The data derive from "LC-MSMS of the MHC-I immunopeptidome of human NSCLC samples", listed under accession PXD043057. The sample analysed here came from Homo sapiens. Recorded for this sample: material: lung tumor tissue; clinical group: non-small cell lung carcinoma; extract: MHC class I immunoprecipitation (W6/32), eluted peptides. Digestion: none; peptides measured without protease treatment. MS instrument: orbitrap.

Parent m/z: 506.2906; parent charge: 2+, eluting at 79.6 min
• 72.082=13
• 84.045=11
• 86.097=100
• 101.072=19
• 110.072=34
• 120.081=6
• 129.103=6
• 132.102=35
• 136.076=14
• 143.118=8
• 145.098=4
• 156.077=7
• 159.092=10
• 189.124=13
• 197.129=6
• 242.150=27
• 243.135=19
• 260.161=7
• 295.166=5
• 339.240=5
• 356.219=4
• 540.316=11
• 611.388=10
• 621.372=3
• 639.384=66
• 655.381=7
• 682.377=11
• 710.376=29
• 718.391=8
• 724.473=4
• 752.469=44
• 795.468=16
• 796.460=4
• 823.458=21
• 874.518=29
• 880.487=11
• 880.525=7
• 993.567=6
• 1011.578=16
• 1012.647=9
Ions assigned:
m/z 132.102: y1 +L
m/z 189.124: y2 +G
m/z 874.518: y8
m/z 710.376: b6
m/z 823.458: b7 +L
m/z 880.487: b8 +G
m/z 682.377: a6
m/z 795.468: a7
m/z 1011.578: precursor
m/z 86.097: L/I immonium
m/z 110.072: H immonium
m/z 120.081: F immonium
Proposed peptides:
#1 HPRATFLGL [99%]
Elemental formula: C47H74N14O11
Monoisotopic mass: 1010.5661 Da
Mass error: +0.5 ppm
Bond coverage: 4 of 8
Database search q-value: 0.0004
Protein: E3 ubiquitin-protein ligase UBR5 (UBR5, O95071)
Likely also present: KPINSVLQL (2+, m/z 506.31): y2 260.161, b3 339.240, b5 540.316, b6 639.384, b7 752.469, b8 880.525